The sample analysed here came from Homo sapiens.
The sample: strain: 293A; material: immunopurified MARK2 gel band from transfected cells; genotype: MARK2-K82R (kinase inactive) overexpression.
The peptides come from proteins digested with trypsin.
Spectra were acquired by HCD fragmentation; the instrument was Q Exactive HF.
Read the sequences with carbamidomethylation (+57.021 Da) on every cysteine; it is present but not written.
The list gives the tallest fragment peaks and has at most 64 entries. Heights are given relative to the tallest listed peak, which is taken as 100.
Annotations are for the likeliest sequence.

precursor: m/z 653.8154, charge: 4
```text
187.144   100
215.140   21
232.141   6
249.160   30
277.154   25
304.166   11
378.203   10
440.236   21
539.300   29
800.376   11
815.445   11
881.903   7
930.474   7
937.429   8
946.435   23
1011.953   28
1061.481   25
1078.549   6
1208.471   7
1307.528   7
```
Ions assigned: 232.141 is y2, 440.236 is y4, 539.300 is y5, 815.445 is y7, 930.474 is y8, 800.376 is y15 2+, 881.903 is y16 2+, 946.435 is y17 2+, 1011.953 is y18 2+, 1061.481 is y19 2+, 215.140 is b2, 378.203 is b3, 937.429 is y17-H2O 2+, 187.144 is a2, 249.160 is int. LY-CO, 277.154 is int. LY
Interpretation: TLYLVMEYASGGEVFDYLVAHGR with a sodium ion in place of a proton (+21.982 Da); the site is not settled
Confidence: fairly confident